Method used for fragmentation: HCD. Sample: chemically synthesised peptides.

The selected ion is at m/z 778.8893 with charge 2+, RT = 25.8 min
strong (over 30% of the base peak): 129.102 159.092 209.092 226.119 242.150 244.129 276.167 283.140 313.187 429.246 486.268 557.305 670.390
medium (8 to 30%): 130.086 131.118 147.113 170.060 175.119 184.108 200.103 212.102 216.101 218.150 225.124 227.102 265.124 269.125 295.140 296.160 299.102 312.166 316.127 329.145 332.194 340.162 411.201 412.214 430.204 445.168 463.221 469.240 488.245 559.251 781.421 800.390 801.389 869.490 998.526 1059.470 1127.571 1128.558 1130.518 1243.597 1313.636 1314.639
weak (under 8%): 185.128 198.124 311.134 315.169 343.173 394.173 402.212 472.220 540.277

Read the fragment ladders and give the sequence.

A neutral mass of 1555.764 Da follows from the precursor at m/z 778.8893 with charge 2+.

y ions read from the C-terminal end; the starting point is water plus a proton (19.018):
y1 147.113: +128.095 = K
y2 218.150: +71.037 = A
y3 332.194: +114.044 = N
y4 429.246: +97.052 = P
y5 486.268: +57.022 = G
y6 557.305: +71.037 = A
y7 670.390: +113.085 = L/I
y9 869.490: +199.100 = a gap, perhaps A + Q
y10 998.526: +129.036 = E
y11 1127.571: +129.045 = E
Gap between the last y ion and the whole peptide (MH+): 429.20 = residues not identified by this step

For the b series, read from the N-terminus and start from a proton (1.007):
b2 244.129: +243.122 = a gap, perhaps D + K, or R + S
b4 559.251: +315.122 = a gap, perhaps E + W

From b 244.129, y 1127.571 and the neutral mass: 186.08 = W

What the steps support is [gap 243.122]WEE[gap 199.100]LAGPNAK; they leave the rest open. Mass does not tell L from I, so L stands for either.

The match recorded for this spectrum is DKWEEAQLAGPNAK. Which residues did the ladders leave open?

243.122 Da is DK, whose residues add up to 243.122.
199.100 Da is AQ, whose residues add up to 199.096.
The peptide's calculated mass is 1555.763 Da.

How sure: near certain
Labelled peaks: y1 147.113; y2 218.150; y3 332.194; y4 429.246; y5 486.268; y6 557.305; y7 670.390; y9 869.490; y10 998.526; y11 1127.571; b2 244.129; b4 559.251; y1-18 129.102; y1-17 130.086; y3-17 315.169; y5-17 469.240; y6-17 540.277; y8-17 781.421; b2-18 226.119; b2-17 227.102; a3 402.212; internal PN-28 184.108; internal LA 185.128; internal AQ 200.103; internal PN 212.102; internal QL 242.150; internal GPN 269.125; internal PNA 283.140; internal EAQ-18 311.134; internal AQL 313.187; internal WE 316.127; internal EAQ 329.145; internal AGPN 340.162; Imm-W 159.092